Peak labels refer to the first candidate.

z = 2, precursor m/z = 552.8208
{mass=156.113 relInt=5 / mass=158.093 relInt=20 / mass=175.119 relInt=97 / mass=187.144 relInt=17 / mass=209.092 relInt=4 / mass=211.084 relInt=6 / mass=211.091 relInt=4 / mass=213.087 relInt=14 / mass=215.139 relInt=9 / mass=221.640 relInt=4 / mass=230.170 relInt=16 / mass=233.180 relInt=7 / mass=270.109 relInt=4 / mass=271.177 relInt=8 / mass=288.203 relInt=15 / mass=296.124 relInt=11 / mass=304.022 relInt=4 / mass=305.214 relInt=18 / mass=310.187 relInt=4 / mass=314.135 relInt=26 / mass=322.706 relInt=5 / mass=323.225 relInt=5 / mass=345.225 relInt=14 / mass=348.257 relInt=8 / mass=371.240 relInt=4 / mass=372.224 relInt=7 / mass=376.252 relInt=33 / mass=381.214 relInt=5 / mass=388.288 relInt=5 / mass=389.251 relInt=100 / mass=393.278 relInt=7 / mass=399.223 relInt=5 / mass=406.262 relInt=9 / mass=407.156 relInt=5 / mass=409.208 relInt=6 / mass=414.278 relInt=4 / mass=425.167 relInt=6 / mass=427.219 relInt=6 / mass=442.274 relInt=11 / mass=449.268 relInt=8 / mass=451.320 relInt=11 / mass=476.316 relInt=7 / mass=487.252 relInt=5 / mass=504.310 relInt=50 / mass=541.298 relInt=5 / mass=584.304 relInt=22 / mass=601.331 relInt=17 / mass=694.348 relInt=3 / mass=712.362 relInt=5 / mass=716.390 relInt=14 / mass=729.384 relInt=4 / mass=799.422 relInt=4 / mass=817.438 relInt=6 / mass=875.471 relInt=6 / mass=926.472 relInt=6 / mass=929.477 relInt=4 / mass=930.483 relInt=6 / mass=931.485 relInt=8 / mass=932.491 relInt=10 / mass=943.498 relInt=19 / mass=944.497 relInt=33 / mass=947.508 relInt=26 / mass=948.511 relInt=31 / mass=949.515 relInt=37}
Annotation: 389.251 (y3), 175.119 (y1), 504.310 (b2), 376.252 (b1), 314.135 (PDT internal), 584.304 (y5-NH3), 158.093 (y1-NH3), 305.214 (cleaved tag), 187.144 (TL-CO internal), 601.331 (y5), 288.203 (y2), 213.087 (PD internal), 716.390 (b4), 296.124 (PDT-H2O internal), 215.139 (TL internal), 348.257 (a1), 271.177 (y2-NH3), 476.316 (a2), 372.224 (y3-NH3), 427.219 (PDTL internal), 817.438 (b5), 487.252 (y4-NH3), 712.362 (y6-NH3), 371.240 (y3-H2O), 799.422 (b5-H2O), 729.384 (y6)
Best match: [TMTpro]-AQPDTLR, almost certain
Modified residues: a TMTpro tag on the N-terminus | Precursor mass error: +1.0 ppm | Source protein: Rho-related GTP-binding protein RhoG (Rhog, Q32PX6) | Species: Rattus norvegicus | Neutral mass: 1103.627 Da | Residues whose order the peaks leave open: P3-D4

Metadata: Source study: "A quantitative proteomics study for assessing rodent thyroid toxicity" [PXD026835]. Organism of origin: Rattus norvegicus. Recorded for this sample: strain: Wistar (RjHan:WI), male; material: liver; fraction: 1. The proteins were cleaved with trypsin. Setup: Q Exactive HF, HCD.